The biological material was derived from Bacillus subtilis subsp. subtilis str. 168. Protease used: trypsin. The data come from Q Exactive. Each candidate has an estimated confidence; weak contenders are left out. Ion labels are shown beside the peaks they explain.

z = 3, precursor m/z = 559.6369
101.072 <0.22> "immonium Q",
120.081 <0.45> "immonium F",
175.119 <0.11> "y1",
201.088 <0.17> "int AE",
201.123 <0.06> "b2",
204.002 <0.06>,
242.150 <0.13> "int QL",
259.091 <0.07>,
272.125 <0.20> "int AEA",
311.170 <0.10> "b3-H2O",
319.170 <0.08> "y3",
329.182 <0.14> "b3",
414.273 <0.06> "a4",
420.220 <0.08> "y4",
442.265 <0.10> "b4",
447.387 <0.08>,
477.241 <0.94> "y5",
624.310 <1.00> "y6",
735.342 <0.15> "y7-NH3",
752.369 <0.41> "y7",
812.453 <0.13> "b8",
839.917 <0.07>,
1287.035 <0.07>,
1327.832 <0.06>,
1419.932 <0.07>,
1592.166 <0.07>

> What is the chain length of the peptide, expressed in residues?
It has 16 residues.

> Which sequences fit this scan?
LSQLVAEAIQFGTSGR
ID confidence: very high, 99%

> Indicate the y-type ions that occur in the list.
y1, y3, y4, y5, y6 and y7.

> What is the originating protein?
Mini-ribonuclease 3 (mrnC, O31418), residues 121 to 136.

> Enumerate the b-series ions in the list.
b2, b3, b4 and b8.

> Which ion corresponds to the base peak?
You are looking at y6 at m/z 624.310, which corresponds to the last 6 residues (FGTSGR), charge 1+.